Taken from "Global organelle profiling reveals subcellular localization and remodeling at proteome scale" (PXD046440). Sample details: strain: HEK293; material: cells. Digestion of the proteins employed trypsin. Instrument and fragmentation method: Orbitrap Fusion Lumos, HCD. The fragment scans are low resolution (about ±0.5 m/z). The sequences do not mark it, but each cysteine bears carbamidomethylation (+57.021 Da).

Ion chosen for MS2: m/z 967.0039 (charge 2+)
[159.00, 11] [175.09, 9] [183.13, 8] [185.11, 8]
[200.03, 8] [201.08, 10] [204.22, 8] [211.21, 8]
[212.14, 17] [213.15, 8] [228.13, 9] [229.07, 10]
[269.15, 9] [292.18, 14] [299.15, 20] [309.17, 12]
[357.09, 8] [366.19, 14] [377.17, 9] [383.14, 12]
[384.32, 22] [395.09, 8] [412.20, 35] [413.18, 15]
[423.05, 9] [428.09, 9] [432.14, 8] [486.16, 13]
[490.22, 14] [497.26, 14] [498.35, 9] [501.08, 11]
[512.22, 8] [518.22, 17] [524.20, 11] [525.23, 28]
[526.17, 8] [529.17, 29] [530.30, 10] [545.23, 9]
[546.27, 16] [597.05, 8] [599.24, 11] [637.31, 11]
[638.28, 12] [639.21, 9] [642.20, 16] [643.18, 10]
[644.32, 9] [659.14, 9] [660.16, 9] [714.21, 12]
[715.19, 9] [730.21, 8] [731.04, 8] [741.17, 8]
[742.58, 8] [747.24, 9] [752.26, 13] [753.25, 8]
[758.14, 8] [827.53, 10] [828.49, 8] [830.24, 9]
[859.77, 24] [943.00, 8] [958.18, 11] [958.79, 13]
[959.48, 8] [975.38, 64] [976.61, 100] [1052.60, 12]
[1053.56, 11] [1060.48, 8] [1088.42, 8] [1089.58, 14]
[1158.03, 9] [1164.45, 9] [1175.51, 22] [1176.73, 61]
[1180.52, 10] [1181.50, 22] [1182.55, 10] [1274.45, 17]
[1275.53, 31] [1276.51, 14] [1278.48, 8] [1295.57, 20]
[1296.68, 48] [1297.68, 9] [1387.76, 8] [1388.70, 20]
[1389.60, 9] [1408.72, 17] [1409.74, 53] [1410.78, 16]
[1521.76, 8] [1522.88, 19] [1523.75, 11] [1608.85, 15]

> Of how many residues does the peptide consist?
17 residues long.

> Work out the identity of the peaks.
175.09 y1 | 524.20 y4 | 637.31 y5 | 1052.60 y9 | 1180.52 y10 | 1295.57 y11 | 1408.72 y12 | 1521.76 y13 | 185.11 b2 | 299.15 b3 | 412.20 b4 | 525.23 b5 | 638.28 b6 | 1181.50 b11 | 1296.68 b12 | 1409.74 b13 | 395.09 b4-NH3 | 384.32 a4 | 497.26 a5 | 958.18 parent-H2O++ | 526.17 b5 iso1 | 1182.55 b11 iso1 | 1297.68 b12 iso1 | 1410.78 b13 iso1

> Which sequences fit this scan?
PSNLLLDQSNVDITTFR
Estimated probability: 99%
Other candidates: none

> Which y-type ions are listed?
y1, y4, y5, y9, y10, y11, y12 and y13.

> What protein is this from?
Ephrin type-A receptor 3 (EPHA3, P29320, Homo sapiens), residues 898 to 914.